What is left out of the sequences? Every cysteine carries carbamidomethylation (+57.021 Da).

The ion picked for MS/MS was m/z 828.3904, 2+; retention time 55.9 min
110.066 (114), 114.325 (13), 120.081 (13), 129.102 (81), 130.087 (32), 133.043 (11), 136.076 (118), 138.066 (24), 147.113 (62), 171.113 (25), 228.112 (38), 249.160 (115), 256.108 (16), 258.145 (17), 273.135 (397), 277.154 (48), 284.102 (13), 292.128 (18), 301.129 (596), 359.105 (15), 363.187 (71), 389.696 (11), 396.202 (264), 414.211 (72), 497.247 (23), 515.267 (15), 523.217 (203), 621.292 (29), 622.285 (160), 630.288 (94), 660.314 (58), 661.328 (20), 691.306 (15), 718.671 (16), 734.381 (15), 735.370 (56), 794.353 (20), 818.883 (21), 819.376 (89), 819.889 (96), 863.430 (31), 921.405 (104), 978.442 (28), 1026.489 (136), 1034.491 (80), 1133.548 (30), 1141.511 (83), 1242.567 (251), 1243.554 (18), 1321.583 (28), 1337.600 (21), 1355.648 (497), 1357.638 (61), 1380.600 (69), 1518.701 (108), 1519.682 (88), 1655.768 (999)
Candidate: HYLTDYQIVCSEK (99%)
Error: +0.1 ppm; Cleavages seen: 11 of 12; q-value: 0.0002; Organism: Drosophila melanogaster; Precursor neutral mass: 1654.766 Da; Residues whose order the peaks leave open: S11-E12
Peak labels: {"y1 +K": 147.11, "y3 +SE": 363.19, "y4 +C": 523.22, "y5 +V": 622.29, "y6 +I": 735.37, "y7 +Q": 863.43, "y8 +Y": 1026.49, "y9 +D": 1141.51, "y10 +T": 1242.57, "y11 +L": 1355.65, "y12 +Y": 1518.70, "b2 +HY": 301.13, "b3 +L": 414.21, "b5 +TD": 630.29, "b7 +YQ": 921.41, "b8 +I": 1034.49, "y1-H2O": 129.10, "y1-NH3": 130.09, "y2-H2O": 258.15, "b3-H2O": 396.20, "b4-H2O": 497.25, "a2": 273.14, "parent-H2O++": 819.38, "parent": 1655.77, "int(YL-CO)": 249.16, "int(YL)": 277.15, "int(YQ)": 292.13, "imm. C(cam)": 133.04, "imm. Y": 136.08}

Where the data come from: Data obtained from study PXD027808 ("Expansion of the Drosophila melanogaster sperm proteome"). The sample originates from Drosophila melanogaster. The sample: strain: w1118; material: sperm from seminal vesicles; time: 7 days old; medium: cornmeal medium. The sample was digested using trypsin. Note that the instrument was Q Exactive.